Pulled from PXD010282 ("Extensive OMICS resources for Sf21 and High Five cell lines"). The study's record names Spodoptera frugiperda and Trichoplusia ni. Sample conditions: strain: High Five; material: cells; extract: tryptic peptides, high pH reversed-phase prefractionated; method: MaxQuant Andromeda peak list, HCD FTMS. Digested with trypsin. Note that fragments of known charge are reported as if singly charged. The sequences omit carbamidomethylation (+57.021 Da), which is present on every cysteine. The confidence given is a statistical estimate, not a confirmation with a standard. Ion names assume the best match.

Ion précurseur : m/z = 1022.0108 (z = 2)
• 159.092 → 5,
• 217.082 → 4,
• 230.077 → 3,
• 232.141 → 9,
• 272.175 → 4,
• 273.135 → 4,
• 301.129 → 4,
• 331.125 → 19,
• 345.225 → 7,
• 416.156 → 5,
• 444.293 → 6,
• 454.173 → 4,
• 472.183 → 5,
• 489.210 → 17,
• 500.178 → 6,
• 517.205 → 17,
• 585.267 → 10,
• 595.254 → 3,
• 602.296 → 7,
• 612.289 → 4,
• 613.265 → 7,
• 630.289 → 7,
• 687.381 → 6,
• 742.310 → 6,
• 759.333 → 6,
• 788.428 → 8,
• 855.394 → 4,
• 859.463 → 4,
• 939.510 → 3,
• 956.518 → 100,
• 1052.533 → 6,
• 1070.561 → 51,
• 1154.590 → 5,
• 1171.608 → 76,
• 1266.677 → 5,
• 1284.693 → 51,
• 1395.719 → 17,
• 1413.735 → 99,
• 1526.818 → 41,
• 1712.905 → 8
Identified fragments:
y(9): 1171.608
y(10): 1284.693
y(11): 1413.735
y(12): 1526.818
b(4): 517.205
b(5): 630.289
b(6): 759.333
y(9)-NH3: 1154.590
y(11)-H2O: 1395.719
b(4)-NH3: 500.178
b(5)-H2O: 612.289
b(5)-NH3: 613.265
b(6)-NH3: 742.310
b(7)-NH3: 855.394
a(5): 602.296
imm W: 159.092
Sequences that fit:
  IECNIEIKINAHWM(ox)QK: strong
PTMs: oxidation on M14; Monoisotopic mass: 2042.0078 Da; Precursor error: -0.3 ppm; Intensity explained: 55%; Bonds covered: 4 of 15; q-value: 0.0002; Protein match: SFRICE_036798 (SFRICE_036798, A0A2H1X2H0); Stretches of unproven order: I1-N4, K8-K16
Apparently also in the isolation window: TNNWIELTNPATNEVIGR, 2+, precursor 1021.52. Ions: y(2) 232.141, y(3) 345.225, y(4) 444.293, y(6) 687.381, y(7) 788.428, y(8) 859.463, y(9) 956.518, y(10) 1070.561, y(15) 1712.905